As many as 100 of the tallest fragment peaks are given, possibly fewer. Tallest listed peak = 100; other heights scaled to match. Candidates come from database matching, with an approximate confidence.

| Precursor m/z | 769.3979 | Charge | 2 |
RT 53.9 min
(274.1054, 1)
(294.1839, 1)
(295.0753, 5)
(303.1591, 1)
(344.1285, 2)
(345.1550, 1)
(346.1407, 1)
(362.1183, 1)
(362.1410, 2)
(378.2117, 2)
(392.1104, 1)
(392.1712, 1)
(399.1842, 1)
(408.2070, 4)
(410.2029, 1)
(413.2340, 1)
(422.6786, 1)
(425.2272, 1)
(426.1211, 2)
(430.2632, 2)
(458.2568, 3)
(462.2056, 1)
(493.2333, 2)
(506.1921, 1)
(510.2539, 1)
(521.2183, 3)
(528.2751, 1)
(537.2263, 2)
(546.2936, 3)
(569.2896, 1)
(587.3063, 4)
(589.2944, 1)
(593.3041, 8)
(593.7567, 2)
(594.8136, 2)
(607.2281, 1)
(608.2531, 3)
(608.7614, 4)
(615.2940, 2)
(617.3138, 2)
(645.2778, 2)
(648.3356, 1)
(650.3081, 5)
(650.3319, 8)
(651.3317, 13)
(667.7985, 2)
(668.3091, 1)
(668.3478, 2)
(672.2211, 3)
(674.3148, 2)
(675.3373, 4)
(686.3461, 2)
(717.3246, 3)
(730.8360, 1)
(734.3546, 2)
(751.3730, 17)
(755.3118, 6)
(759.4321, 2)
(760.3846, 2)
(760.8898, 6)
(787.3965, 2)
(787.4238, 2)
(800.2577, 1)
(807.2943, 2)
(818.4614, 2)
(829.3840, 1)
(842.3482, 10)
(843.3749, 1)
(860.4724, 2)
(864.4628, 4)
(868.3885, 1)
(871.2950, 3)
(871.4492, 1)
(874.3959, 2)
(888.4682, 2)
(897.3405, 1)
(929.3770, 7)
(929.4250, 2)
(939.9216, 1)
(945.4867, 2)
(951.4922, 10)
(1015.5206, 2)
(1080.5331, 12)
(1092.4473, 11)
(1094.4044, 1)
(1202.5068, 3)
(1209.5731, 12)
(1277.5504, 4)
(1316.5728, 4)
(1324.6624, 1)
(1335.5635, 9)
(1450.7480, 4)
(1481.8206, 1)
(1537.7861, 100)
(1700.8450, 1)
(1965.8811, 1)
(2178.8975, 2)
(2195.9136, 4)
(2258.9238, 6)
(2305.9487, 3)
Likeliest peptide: SKIEESLTGPSFSR
Confidence: 99%
PTMs: none | Chemical formula: C66H108N18O24 | Mass error: +1.9 ppm | Neutral mass: 1536.781 Da | Order taken from the database: K2-I3, P10-R14
Assignments: 430.2632 -> a4, 458.2568 -> b4, 569.2896 -> b5-H2O, 587.3063 -> b5, 593.3041 -> y5, 650.3319 -> y6, 734.3546 -> y7-NH3, 751.3730 -> y7, 760.3846 -> precursor-H2O++, 760.8898 -> precursor-NH3++, 787.4238 -> b7, 860.4724 -> a8, 864.4628 -> y8, 871.4492 -> b8-NH3, 888.4682 -> b8, 945.4867 -> b9, 951.4922 -> y9, 1080.5331 -> y10, 1209.5731 -> y11, 1450.7480 -> y13, 1537.7861 -> precursor

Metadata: The sample was prepared from Schizosaccharomyces pombe 927. Recorded for this sample: material: mitochondria; extract: anti-cMyc immunoprecipitate. Enzyme used for proteolysis: trypsin. The data come from timsTOF Pro.